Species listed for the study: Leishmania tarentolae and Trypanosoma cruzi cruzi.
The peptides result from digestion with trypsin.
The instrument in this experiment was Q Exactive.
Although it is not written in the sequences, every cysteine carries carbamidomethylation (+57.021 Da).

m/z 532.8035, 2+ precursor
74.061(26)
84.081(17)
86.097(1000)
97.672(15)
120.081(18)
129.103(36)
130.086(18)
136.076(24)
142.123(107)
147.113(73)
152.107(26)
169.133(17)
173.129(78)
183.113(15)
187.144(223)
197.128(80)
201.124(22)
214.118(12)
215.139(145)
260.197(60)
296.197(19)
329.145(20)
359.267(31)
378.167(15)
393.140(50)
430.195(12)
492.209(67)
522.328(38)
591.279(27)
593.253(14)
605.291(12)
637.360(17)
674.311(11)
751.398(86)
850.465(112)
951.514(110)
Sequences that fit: {"ITVNDYVIK": 0.99}
Theoretical neutral mass: 1063.5914 Da
Share of listed intensity explained: 91%
Cleavages seen: 8 of 8
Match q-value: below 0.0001
From protein: Dihydrolipoamide acetyltransferase component of pyruvate dehydrogenase complex (LtaPh_3627200, A0A640KUM4)
Protein positions: 284-292
Organism: Leishmania tarentolae
Assignments: 86.097 (immonium L/I) | 187.144 (a2) | 215.139 (b2) | 850.465 (y7) | 951.514 (y8) | 751.398 (y6) | 197.128 (b2-H2O) | 173.129 (internal-TV-CO) | 147.113 (y1) | 492.209 (internal-VNDY) | 260.197 (y2) | 393.140 (internal-NDY) | 522.328 (y4) | 129.103 (y1-H2O) | 359.267 (y3) | 74.061 (immonium T) | 136.076 (immonium Y) | 201.124 (internal-TV) | 329.145 (internal-VND) | 296.197 (b3-H2O) | 130.086 (y1-NH3) | 637.360 (y5) | 84.081 (immonium K-NH3) | 183.113 (internal-TV-H2O) | 378.167 (internal-DYV) | 214.118 (internal-VN) | 430.195 (internal-TVND)